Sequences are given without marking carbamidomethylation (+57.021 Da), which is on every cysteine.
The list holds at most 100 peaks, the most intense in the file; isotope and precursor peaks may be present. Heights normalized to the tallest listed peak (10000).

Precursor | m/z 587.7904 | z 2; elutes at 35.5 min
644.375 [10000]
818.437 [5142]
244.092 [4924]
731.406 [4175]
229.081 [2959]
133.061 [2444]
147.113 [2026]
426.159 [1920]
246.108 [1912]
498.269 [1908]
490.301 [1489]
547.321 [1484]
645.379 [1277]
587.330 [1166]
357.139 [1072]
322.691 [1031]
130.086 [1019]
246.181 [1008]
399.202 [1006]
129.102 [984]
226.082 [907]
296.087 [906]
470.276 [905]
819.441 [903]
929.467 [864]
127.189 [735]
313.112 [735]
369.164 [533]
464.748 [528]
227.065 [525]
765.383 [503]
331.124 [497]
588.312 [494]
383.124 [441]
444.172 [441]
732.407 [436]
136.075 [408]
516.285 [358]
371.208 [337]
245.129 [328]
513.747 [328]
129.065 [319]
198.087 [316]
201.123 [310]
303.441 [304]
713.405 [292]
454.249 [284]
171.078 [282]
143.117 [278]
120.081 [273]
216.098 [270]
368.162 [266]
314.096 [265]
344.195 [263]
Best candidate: [+42.0106]-ADQSSPGPFVK
Estimated probability: 99%
Modifications: acetylation on the N-terminus
Calculated monoisotopic mass: 1173.5666 Da
Matched intensity: 76%
Bonds covered: 8 of 10
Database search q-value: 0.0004
Measured neutral mass: 1173.566 Da
Order not fixed by the main ion series: A1-D2, P8-F9
Identified fragments: 120.081 is F immonium | 129.102 is y1-H2O | 130.086 is y1-NH3 | 147.113 is y1 | 198.087 is internal-QS-H2O | 216.098 is internal-QS | 229.081 is b2 | 244.092 is internal-DQ | 245.129 is internal-PF | 246.181 is y2 | 313.112 is internal-DQS-H2O | 322.691 is y6^2 | 331.124 is internal-DQS | 344.195 is internal-PFV | 357.139 is b3 | 399.202 is internal-PGPF | 426.159 is b4-H2O | 444.172 is b4 | 464.748 is y9-H2O^2 | 490.301 is y4 | 498.269 is internal-PGPFV | 547.321 is y5 | 644.375 is y6 | 645.379 is y6 iso1 | 731.406 is y7 | 732.407 is y7 iso1 | 818.437 is y8 | 819.441 is y8 iso1 | 929.467 is y9-NH3

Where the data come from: The proteins were cleaved with trypsin. The experiment used HCD for fragmentation.